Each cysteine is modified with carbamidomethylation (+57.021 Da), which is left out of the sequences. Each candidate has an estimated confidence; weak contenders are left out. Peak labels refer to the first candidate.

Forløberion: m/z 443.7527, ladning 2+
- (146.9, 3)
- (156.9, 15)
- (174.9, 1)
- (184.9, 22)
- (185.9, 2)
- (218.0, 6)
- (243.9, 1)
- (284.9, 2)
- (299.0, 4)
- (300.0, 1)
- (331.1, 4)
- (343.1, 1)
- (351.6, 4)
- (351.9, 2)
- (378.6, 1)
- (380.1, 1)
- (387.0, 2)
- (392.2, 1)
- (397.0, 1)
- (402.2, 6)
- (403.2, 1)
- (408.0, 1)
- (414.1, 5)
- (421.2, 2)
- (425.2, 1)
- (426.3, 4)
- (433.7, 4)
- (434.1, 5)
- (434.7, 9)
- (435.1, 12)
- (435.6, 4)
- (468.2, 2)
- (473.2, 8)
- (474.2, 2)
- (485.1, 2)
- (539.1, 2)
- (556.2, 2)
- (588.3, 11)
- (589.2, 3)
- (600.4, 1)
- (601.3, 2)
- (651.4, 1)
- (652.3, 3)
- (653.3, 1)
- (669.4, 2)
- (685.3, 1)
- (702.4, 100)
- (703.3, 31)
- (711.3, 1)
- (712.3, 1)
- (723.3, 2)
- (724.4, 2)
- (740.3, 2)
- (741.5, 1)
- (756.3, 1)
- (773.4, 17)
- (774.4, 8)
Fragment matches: 146.9: y(1) | 156.9: a(2) | 184.9: b(2) | 218.0: y(2) | 299.0: b(3) | 331.1: y(3) | 351.6: y(7)++ | 402.2: y(4) | 403.2: y(4) 13C | 414.1: b(4) | 434.7: p-H2O++ | 473.2: y(5) | 474.2: y(5) 13C | 539.1: b(6)-NH3 | 588.3: y(6) | 589.2: y(6) 13C | 652.3: b(7)-NH3 | 653.3: b(7)-NH3 13C | 669.4: b(7) | 702.4: y(7) | 703.3: y(7) 13C | 723.3: b(8)-NH3 | 773.4: y(8) | 774.4: y(8) 13C
Proposed sequence: LANDAALAK, probability 0.99
Modifications: none
Calculated mass: 885.4920 Da
Mass error: -1.3 ppm
Explained intensity: 80%
Residues the ladder does not order: none

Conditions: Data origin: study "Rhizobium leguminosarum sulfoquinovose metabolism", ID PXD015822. Species: Rhizobium cf. leguminosarum. Conditions of this sample: material: whole cell lysate; treatment: sulfoquinovose. Proteins were proteolysed with trypsin. Mass spectrometer: LTQ Orbitrap Elite. Fragmentation method: CID. The fragment scans are low resolution (about ±0.5 m/z).